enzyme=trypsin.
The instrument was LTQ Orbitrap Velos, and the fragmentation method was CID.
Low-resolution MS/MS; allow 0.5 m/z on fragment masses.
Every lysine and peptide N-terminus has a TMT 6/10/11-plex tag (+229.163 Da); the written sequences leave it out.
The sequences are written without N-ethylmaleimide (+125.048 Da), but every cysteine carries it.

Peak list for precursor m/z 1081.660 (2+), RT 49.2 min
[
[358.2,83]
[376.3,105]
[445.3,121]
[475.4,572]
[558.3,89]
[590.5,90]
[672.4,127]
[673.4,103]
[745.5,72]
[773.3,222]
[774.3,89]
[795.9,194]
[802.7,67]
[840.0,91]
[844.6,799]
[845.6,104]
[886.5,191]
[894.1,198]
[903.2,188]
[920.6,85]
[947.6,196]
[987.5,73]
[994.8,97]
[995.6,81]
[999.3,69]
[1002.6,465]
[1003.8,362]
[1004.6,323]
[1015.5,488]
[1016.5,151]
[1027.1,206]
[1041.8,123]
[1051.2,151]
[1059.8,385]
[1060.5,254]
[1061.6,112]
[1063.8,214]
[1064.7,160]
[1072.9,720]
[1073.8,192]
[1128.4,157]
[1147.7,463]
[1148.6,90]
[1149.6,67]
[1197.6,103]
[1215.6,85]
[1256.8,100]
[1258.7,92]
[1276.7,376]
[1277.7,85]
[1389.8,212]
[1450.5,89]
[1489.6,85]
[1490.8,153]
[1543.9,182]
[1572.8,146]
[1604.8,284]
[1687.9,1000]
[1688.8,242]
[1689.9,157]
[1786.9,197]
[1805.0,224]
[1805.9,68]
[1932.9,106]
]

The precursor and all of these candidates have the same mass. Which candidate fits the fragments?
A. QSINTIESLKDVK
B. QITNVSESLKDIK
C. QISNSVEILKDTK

Answer: A
b and y ion matches: 27 for A, 7 for B and 13 for C.

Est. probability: 99%
Ions assigned: y1 (376.3) | y2 (475.4) | y3 (590.5) | y4 (947.6) | y6 (1147.7) | y7 (1276.7) | y8 (1389.8) | y9 (1490.8) | y10 (1604.8) | y10++ (802.7) | y12 (1805.0) | y12++ (903.2) | b1 (358.2) | b2 (445.3) | b3 (558.3) | b4 (672.4) | b5 (773.3) | b6 (886.5) | b7 (1015.5) | b9 (1215.6) | b10 (1572.8) | b11 (1687.9) | b11++ (844.6) | b12 (1786.9) | y7-H2O (1258.7) | b9-H2O (1197.6) | a5 (745.5) | a7 (987.5) | b12++ or y12-H2O++ (894.1) | precursor-H2O++ (1072.9) | b5 iso1 (774.3) | b7 iso1 (1016.5) | y6 iso1 (1148.6) | y7 iso1 (1277.7) | b11 iso1 (1688.8) | y12 iso1 (1805.9)